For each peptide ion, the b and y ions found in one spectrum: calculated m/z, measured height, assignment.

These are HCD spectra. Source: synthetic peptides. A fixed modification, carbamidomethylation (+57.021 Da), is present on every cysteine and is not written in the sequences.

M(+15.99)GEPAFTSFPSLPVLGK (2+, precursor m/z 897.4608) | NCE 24
m_z 1647.81; abundance 1; annotation b(16),
m_z 1646.88; abundance 1; annotation y(16),
m_z 1590.79; abundance 2; annotation b(15),
m_z 1589.86; abundance 1; annotation y(15),
m_z 1477.70; abundance 2; annotation b(14),
m_z 1460.81; abundance 85; annotation y(14),
m_z 1378.63; abundance 1; annotation b(13),
m_z 1363.76; abundance 6; annotation y(13),
m_z 1292.72; abundance 26; annotation y(12),
m_z 1281.58; abundance 9; annotation b(12),
m_z 1168.50; abundance 1; annotation b(11),
m_z 1145.66; abundance 47; annotation y(11),
m_z 1081.47; abundance 1; annotation b(10),
m_z 1044.61; abundance 28; annotation y(10),
m_z 984.41; abundance 13; annotation b(9),
m_z 957.58; abundance 19; annotation y(9),
m_z 837.34; abundance 6; annotation b(8),
m_z 823.94; abundance 1; annotation y(16)++,
m_z 810.51; abundance 65; annotation y(8),
m_z 795.43; abundance 4; annotation y(15)++,
m_z 750.31; abundance 11; annotation b(7),
m_z 730.91; abundance 100; annotation y(14)++,
m_z 713.46; abundance 3; annotation y(7),
m_z 649.27; abundance 26; annotation b(6),
m_z 646.87; abundance 2; annotation y(12)++,
m_z 626.42; abundance 4; annotation y(6),
m_z 513.34; abundance 49; annotation y(5),
m_z 502.20; abundance 15; annotation b(5),
m_z 431.16; abundance 3; annotation b(4),
m_z 416.29; abundance 1; annotation y(4),
m_z 334.11; abundance 81; annotation b(3),
m_z 317.22; abundance 10; annotation y(3),
m_z 205.06; abundance 45; annotation b(2),
m_z 204.13; abundance 12; annotation y(2),
m_z 147.11; abundance 2; annotation y(1)

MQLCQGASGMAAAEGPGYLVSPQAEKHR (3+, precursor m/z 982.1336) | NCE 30
m_z 1343.15; abundance 39; annotation y(26)++,
m_z 1286.61; abundance 44; annotation y(25)++,
m_z 1206.59; abundance 31; annotation y(24)++,
m_z 1142.56; abundance 66; annotation y(23)++,
m_z 1114.05; abundance 16; annotation y(22)++,
m_z 1078.53; abundance 39; annotation y(21)++,
m_z 1051.56; abundance 25; annotation y(9),
m_z 1035.02; abundance 19; annotation y(20)++,
m_z 952.50; abundance 53; annotation y(8),
m_z 905.47; abundance 24; annotation y(17)++,
m_z 869.95; abundance 13; annotation y(16)++,
m_z 865.46; abundance 29; annotation y(7),
m_z 769.91; abundance 17; annotation y(14)++,
m_z 741.40; abundance 17; annotation y(13)++,
m_z 476.75; abundance 14; annotation y(8)++,
m_z 373.19; abundance 34; annotation b(3),
m_z 260.11; abundance 100; annotation b(2),
m_z 175.12; abundance 23; annotation y(1)

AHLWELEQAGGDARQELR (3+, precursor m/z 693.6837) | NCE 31
m_z 1007.49; abundance 4; annotation b(8),
m_z 944.49; abundance 6; annotation y(8),
m_z 935.97; abundance 89; annotation y(16)++,
m_z 896.42; abundance 4; annotation b(16)++,
m_z 879.44; abundance 100; annotation b(7),
m_z 879.43; abundance 100; annotation y(15)++,
m_z 786.39; abundance 48; annotation y(14)++,
m_z 772.44; abundance 12; annotation y(6),
m_z 750.39; abundance 5; annotation b(6),
m_z 721.87; abundance 30; annotation y(13)++,
m_z 665.33; abundance 17; annotation y(12)++,
m_z 637.31; abundance 12; annotation b(5),
m_z 600.81; abundance 12; annotation y(11)++,
m_z 545.30; abundance 4; annotation y(4),
m_z 536.78; abundance 3; annotation y(10)++,
m_z 508.27; abundance 3; annotation b(4),
m_z 501.26; abundance 4; annotation y(9)++,
m_z 386.72; abundance 28; annotation y(6)++,
m_z 351.21; abundance 6; annotation y(5)++,
m_z 322.19; abundance 52; annotation b(3),
m_z 288.20; abundance 13; annotation y(2),
m_z 209.10; abundance 96; annotation b(2),
m_z 175.12; abundance 34; annotation y(1)

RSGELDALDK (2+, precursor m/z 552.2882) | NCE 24
m_z 957.46; abundance 75; annotation b(9),
m_z 947.47; abundance 5; annotation y(9),
m_z 860.44; abundance 1; annotation y(8),
m_z 842.44; abundance 57; annotation b(8),
m_z 803.41; abundance 1; annotation y(7),
m_z 729.35; abundance 39; annotation b(7),
m_z 674.37; abundance 6; annotation y(6),
m_z 658.32; abundance 100; annotation b(6),
m_z 561.29; abundance 4; annotation y(5),
m_z 543.29; abundance 53; annotation b(5),
m_z 479.24; abundance 3; annotation b(9)++,
m_z 446.26; abundance 92; annotation y(4),
m_z 430.20; abundance 11; annotation b(4),
m_z 421.72; abundance 4; annotation b(8)++,
m_z 375.22; abundance 17; annotation y(3),
m_z 365.18; abundance 10; annotation b(7)++,
m_z 329.66; abundance 3; annotation b(6)++,
m_z 301.16; abundance 1; annotation b(3),
m_z 262.14; abundance 97; annotation y(2),
m_z 244.14; abundance 2; annotation b(2),
m_z 147.11; abundance 79; annotation y(1)

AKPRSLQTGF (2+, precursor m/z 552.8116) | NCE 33
m_z 939.54; abundance 7; annotation b(9),
m_z 905.48; abundance 100; annotation y(8),
m_z 882.52; abundance 5; annotation b(8),
m_z 808.43; abundance 2; annotation y(7),
m_z 781.47; abundance 23; annotation b(7),
m_z 653.41; abundance 5; annotation b(6),
m_z 565.30; abundance 1; annotation y(5),
m_z 540.33; abundance 2; annotation b(5),
m_z 517.29; abundance 2; annotation y(9)++,
m_z 470.27; abundance 3; annotation b(9)++,
m_z 452.21; abundance 1; annotation y(4),
m_z 441.76; abundance 4; annotation b(8)++,
m_z 391.24; abundance 4; annotation b(7)++,
m_z 324.16; abundance 6; annotation y(3),
m_z 223.11; abundance 14; annotation y(2),
m_z 200.14; abundance 13; annotation b(2),
m_z 166.09; abundance 18; annotation y(1)

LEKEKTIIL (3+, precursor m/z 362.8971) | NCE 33
m_z 842.50; abundance 16; annotation b(7),
m_z 729.41; abundance 36; annotation b(6),
m_z 628.37; abundance 11; annotation b(5),
m_z 500.27; abundance 19; annotation b(4),
m_z 487.30; abundance 5; annotation y(8)++,
m_z 421.75; abundance 5; annotation b(7)++,
m_z 371.23; abundance 12; annotation b(3),
m_z 365.21; abundance 8; annotation b(6)++,
m_z 245.19; abundance 5; annotation y(2),
m_z 243.13; abundance 25; annotation b(2),
m_z 132.10; abundance 100; annotation y(1)

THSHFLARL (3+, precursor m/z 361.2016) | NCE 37
m_z 843.48; abundance 4; annotation y(7),
m_z 756.45; abundance 4; annotation y(6),
m_z 619.39; abundance 36; annotation y(5),
m_z 472.32; abundance 62; annotation y(4),
m_z 463.20; abundance 5; annotation b(4),
m_z 378.73; abundance 3; annotation y(6)++,
m_z 359.24; abundance 100; annotation y(3),
m_z 326.15; abundance 26; annotation b(3),
m_z 288.20; abundance 5; annotation y(2),
m_z 239.11; abundance 30; annotation b(2),
m_z 232.11; abundance 2; annotation b(4)++,
m_z 132.10; abundance 3; annotation y(1)

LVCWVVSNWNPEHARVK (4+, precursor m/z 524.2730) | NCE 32
m_z 950.52; abundance 12; annotation y(8),
m_z 861.45; abundance 3; annotation y(14)++,
m_z 836.47; abundance 49; annotation y(7),
m_z 768.41; abundance 4; annotation y(13)++,
m_z 757.41; abundance 3; annotation b(6),
m_z 739.42; abundance 4; annotation y(6),
m_z 718.87; abundance 24; annotation y(12)++,
m_z 669.34; abundance 100; annotation y(11)++,
m_z 658.34; abundance 29; annotation b(5),
m_z 625.82; abundance 25; annotation y(10)++,
m_z 610.38; abundance 13; annotation y(5),
m_z 568.80; abundance 21; annotation y(9)++,
m_z 559.27; abundance 24; annotation b(4),
m_z 512.61; abundance 2; annotation y(13)+++,
m_z 475.76; abundance 16; annotation y(8)++,
m_z 473.32; abundance 7; annotation y(4),
m_z 418.74; abundance 26; annotation y(7)++,
m_z 417.55; abundance 2; annotation y(10)+++,
m_z 373.19; abundance 24; annotation b(3),
m_z 305.69; abundance 3; annotation y(5)++,
m_z 247.15; abundance 8; annotation y(6)+++,
m_z 246.18; abundance 3; annotation y(2),
m_z 213.16; abundance 11; annotation b(2),
m_z 204.13; abundance 9; annotation y(5)+++,
m_z 147.11; abundance 23; annotation y(1)

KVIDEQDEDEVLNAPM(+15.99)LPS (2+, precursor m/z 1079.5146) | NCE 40
m_z 1300.59; abundance 11; annotation b(11),
m_z 1201.52; abundance 18; annotation b(10),
m_z 1072.48; abundance 12; annotation b(9),
m_z 957.45; abundance 4; annotation b(8),
m_z 828.41; abundance 9; annotation b(7),
m_z 799.88; abundance 3; annotation b(14)++,
m_z 713.38; abundance 5; annotation b(6),
m_z 601.26; abundance 8; annotation b(10)++,
m_z 585.32; abundance 8; annotation b(5),
m_z 560.27; abundance 10; annotation y(5),
m_z 536.74; abundance 2; annotation b(9)++,
m_z 456.28; abundance 14; annotation b(4),
m_z 341.25; abundance 13; annotation b(3),
m_z 316.19; abundance 19; annotation y(3),
m_z 228.17; abundance 5; annotation b(2),
m_z 203.10; abundance 100; annotation y(2)

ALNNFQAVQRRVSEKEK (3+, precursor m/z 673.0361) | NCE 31
m_z 973.53; abundance 5; annotation y(16)++,
m_z 936.00; abundance 29; annotation b(16)++,
m_z 916.99; abundance 100; annotation y(15)++,
m_z 871.48; abundance 22; annotation b(15)++,
m_z 859.97; abundance 28; annotation y(14)++,
m_z 807.43; abundance 7; annotation b(14)++,
m_z 802.95; abundance 18; annotation y(13)++,
m_z 729.41; abundance 12; annotation y(12)++,
m_z 665.38; abundance 7; annotation y(11)++,
m_z 629.86; abundance 1; annotation y(10)++,
m_z 580.33; abundance 1; annotation y(9)++,
m_z 560.28; abundance 2; annotation b(5),
m_z 413.21; abundance 3; annotation b(4),
m_z 404.25; abundance 3; annotation y(3),
m_z 299.17; abundance 5; annotation b(3),
m_z 276.16; abundance 6; annotation y(2),
m_z 185.13; abundance 21; annotation b(2),
m_z 147.11; abundance 20; annotation y(1)